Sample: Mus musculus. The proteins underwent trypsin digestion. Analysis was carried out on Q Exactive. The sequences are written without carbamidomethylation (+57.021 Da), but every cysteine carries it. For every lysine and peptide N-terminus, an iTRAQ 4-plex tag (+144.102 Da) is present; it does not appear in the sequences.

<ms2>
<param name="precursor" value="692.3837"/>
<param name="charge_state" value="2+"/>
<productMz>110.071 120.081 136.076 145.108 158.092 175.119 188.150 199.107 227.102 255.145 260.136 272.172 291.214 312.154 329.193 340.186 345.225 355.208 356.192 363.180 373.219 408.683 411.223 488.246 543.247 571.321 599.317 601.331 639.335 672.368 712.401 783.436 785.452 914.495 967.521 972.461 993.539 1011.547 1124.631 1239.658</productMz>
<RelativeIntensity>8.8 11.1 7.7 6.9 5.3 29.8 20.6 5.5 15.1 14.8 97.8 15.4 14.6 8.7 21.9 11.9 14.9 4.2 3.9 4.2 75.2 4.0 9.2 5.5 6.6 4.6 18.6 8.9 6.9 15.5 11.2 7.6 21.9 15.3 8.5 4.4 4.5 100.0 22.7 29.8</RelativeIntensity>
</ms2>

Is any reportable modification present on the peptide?
Modifications to report: none.

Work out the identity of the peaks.
145.108: cleaved tag; 158.092: y_1-NH3; 175.119: y_1; 199.107: int. TP; 227.102: int. PE; 255.145: y_2-NH3; 260.136: b_1; 272.172: y_2; 340.186: int. LPE; 345.225: a_2; 355.208: b_2-H2O; 356.192: y_3-NH3; 373.219: b_2; 411.223: int. PELA; 488.246: y_4; 571.321: a_4; 599.317: b_4; 601.331: y_5; 639.335: int. PELALD; 672.368: y_6; 712.401: b_5; 783.436: b_6; 785.452: y_7; 914.495: y_8; 993.539: b_8-H2O; 1011.547: b_8; 1124.631: y_10

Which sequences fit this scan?
1) DLPELALDTPR	0.99

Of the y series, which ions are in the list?
y1, y2, y4, y5, y6, y7, y8 and y10.

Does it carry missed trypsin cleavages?
Missed sites: 0.

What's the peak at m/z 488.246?
The ion observed at m/z 488.246 is y_4. It represents the last 4 residues (DTPR), charge 1+.